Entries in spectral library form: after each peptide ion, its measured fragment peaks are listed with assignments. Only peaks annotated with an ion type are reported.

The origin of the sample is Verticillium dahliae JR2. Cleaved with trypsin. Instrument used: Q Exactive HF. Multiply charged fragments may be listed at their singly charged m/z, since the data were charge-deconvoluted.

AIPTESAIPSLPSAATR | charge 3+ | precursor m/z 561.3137
157.098 (3) internal PS-CO
157.134 (13) a2
158.093 (2) y1-NH3
167.082 (11) internal PS-H2O
171.114 (3) internal PT-CO
175.120 (8) y1
181.098 (2) internal PT-H2O
183.113 (2) internal SL-H2O
185.093 (7) internal PS
185.130 (3) b2
199.109 (5) internal PT
201.125 (2) internal SL
259.140 (2) y2-NH3
310.140 (7) internal PTE-H2O
328.151 (8) internal PTE
415.184 (3) internal PTES
418.243 (5) y4
450.255 (4) y9++
486.218 (18) internal PTESA
505.276 (15) y5
542.301 (4) y11++
571.311 (3) a6
581.292 (3) b6-H2O
584.310 (1) y6-H2O
585.304 (2) y6-NH3
599.300 (17) b6
602.327 (100) y6
670.335 (5) b7
715.411 (5) y7
802.442 (9) y8
899.496 (37) y9
Assignment confidence: 90%

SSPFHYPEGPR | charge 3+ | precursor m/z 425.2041
102.056 (14) E immonium
110.072 (25) H immonium
120.081 (6) F immonium
136.076 (100) Y immonium
147.077 (31) a2
175.072 (12) b2
175.119 (5) y1
199.108 (1) internal PE-CO
227.101 (1) internal PE
257.140 (2) internal FH-CO
272.172 (2) y2
273.135 (9) internal HY-CO
285.135 (11) internal FH
301.130 (9) internal HY
312.166 (2) y3-NH3
329.194 (23) y3
367.184 (5) y9+++
382.188 (21) internal PFH
440.222 (5) y4-H2O
448.198 (5) internal FHY
458.238 (10) y4
538.266 (3) y5-NH3
545.252 (4) internal PFHY
550.271 (4) y9++
555.290 (74) y5
718.354 (31) y6
855.412 (38) y7
1002.484 (6) y8
Assignment confidence: 99%

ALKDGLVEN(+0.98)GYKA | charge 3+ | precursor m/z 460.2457
102.055 (26) E immonium
136.076 (59) Y immonium
157.134 (38) a2
185.128 (7) b2
201.124 (52) y2-NH3
218.150 (61) y2
286.140 (18) internal DGL
381.214 (19) y3
385.206 (7) internal DGLV
404.730 (6) b8-H2O++
414.236 (43) internal LKDG
428.251 (18) b4
438.235 (32) y4
485.274 (8) b5
536.245 (5) y5-NH3
553.261 (69) y5
570.360 (45) a6
580.339 (5) b6-H2O
598.358 (100) b6
664.297 (30) y6-H2O
682.301 (42) y6
697.422 (16) b7
781.365 (5) y7
Assignment confidence: 99%

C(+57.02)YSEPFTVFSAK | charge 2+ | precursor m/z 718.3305
120.081 (4) F immonium
129.102 (4) y1-H2O
130.086 (1) y1-NH3
133.043 (15) a1
136.076 (9) Y immonium
147.113 (5) y1
199.071 (2) internal SE-H2O
201.123 (1) y2-NH3
217.081 (1) internal SE
217.133 (4) internal PF-CO
218.150 (4) y2
245.128 (4) internal PF
296.106 (100) a2
305.181 (10) y3
324.101 (21) b2
328.165 (10) internal PFT-H2O
346.176 (10) internal PFT
393.122 (14) b3-H2O
411.134 (16) b3
445.244 (5) internal PFTV
452.250 (23) y4
522.160 (6) b4-H2O
551.320 (6) y5
592.316 (1) internal PFTVF
652.364 (9) y6
799.437 (4) y7
878.475 (1) y8-H2O
896.489 (54) y8
1007.514 (2) y9-H2O
1025.529 (7) y9
1094.555 (1) y10-H2O
1112.561 (29) y10
Assignment confidence: 99%

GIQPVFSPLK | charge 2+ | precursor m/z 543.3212
84.045 (26) Q-NH3 immonium
84.082 (11) K-NH3 immonium
86.097 (30) L/I immonium
101.072 (53) Q immonium
120.081 (14) F immonium
129.103 (15) y1-H2O
130.086 (5) y1-NH3
143.118 (65) a2
147.113 (13) y1
169.134 (9) internal PV-CO
171.113 (25) b2
183.150 (9) internal PL-CO
185.092 (3) internal SP
197.128 (8) internal PV
211.145 (7) internal PL
235.107 (1) internal FS
242.150 (2) internal IQ
242.185 (1) y2-H2O
247.143 (1) internal VF
260.196 (4) y2
271.175 (1) a3
280.166 (5) internal SPL-H2O
298.175 (1) internal SPL
299.172 (10) b3
325.187 (4) internal QPV
339.240 (2) y3-H2O
344.197 (5) internal PVF
357.250 (48) y3
394.236 (4) y7++
426.271 (1) y4-H2O
431.229 (7) internal PVFS
444.282 (26) y4
528.280 (1) internal PVFSP
573.342 (3) y5-H2O
591.351 (28) y5
641.364 (2) internal PVFSPL
690.419 (10) y6
787.473 (100) y7
897.520 (30) y8-H2O
898.512 (8) y8-NH3
915.526 (1) y8
Assignment confidence: 99%